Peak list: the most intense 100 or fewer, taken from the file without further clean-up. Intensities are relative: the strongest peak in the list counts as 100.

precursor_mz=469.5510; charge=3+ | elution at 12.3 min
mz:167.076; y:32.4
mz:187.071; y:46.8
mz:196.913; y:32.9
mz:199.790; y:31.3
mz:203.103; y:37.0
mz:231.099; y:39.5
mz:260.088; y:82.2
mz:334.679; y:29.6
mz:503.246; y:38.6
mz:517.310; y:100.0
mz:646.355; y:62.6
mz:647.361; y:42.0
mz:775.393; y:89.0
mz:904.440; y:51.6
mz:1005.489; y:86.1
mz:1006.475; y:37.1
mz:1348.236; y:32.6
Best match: SGDAATEEEGGAGKK (prob. 90%)
Elemental formula: C55H91N17O26
Monoisotopic mass: 1405.6321 Da
Precursor error: -0.7 ppm
Bond coverage: 6 of 14
From protein: Uncharacterized protein (BV898_06842, A0A1W0WVI5)
Neutral mass: 1405.631 Da
Order not fixed by the main ion series: S1-D3, G10-K15
Matched peaks:
187.07,DA internal
203.10,TE-CO internal
231.10,TE internal
260.09,b3
503.25,y10++
517.31,y6
646.36,y7
647.36,y7 M+1
775.39,y8
904.44,y9
1005.49,y10

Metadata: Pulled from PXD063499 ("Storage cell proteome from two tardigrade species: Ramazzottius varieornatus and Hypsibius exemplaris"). The study's record names Ramazzottius varieornatus and Hypsibius exemplaris. Sample details: material: storage cells; treatment: starved 48 h. The digest was prepared with trypsin. Spectra were recorded on Orbitrap Exploris 480 using HCD fragmentation.